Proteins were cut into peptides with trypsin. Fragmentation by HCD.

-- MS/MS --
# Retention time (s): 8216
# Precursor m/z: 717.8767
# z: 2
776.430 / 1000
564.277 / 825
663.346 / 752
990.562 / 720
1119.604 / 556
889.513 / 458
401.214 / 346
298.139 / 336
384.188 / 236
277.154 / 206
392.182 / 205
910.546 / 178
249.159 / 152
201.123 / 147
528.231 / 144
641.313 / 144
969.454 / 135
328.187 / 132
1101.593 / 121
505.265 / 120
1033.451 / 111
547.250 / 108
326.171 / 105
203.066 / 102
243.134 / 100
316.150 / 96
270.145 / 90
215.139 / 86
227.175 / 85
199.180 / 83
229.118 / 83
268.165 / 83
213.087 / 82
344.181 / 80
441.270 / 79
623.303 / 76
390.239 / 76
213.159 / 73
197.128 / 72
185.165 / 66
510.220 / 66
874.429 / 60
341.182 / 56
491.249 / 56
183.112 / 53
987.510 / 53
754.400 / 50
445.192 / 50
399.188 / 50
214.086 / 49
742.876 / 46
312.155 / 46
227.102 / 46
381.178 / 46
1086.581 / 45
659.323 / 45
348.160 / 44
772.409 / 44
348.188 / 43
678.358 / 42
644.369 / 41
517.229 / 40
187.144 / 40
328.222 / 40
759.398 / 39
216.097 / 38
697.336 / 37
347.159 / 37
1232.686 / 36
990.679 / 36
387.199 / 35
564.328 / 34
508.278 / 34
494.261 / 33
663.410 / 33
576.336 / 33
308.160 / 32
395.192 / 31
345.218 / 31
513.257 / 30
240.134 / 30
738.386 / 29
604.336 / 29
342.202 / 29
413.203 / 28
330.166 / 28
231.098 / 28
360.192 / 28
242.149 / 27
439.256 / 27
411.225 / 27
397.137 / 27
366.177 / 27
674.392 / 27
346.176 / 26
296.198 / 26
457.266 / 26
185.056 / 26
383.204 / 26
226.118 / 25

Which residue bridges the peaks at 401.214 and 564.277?
The distance between the peaks is 163.063, which fits the residue mass of tyrosine (Y), 163.063.

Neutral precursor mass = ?
It comes to 1433.739 Da, via (m/z − 1.00728) × 2.

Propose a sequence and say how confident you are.
DSIETLLVYPER [0.99]

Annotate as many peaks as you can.
183.112 SI-H2O internal | 185.056 b2-H2O | 185.165 LV-CO internal | 187.144 TL-CO internal | 197.128 TL-H2O internal | 199.180 LL-CO internal | 201.123 SI internal | 203.066 b2 | 213.087 ET-H2O internal | 213.159 LV internal | 215.139 TL internal | 227.102 PE internal | 227.175 LL internal | 231.098 ET internal | 243.134 IE internal | 298.139 b3-H2O | 312.155 SIE-H2O internal | 316.150 b3 | 326.171 IET-H2O internal | 328.222 TLL internal | 330.166 SIE internal | 344.181 IET internal | 360.192 VYP internal | 383.204 y3-H2O | 384.188 y3-NH3 | 401.214 y3 | 445.192 b4 | 457.266 IETL internal | 528.231 b5-H2O | 547.250 y4-NH3 | 564.277 y4 | 641.313 b6-H2O | 659.323 b6 | 663.346 y5 | 754.400 b7-H2O | 759.398 y6-NH3 | 772.409 b7 | 776.430 y6 | 889.513 y7 | 990.562 y8 | 1101.593 y9-H2O | 1119.604 y9 | 1232.686 y10

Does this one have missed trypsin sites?
None present.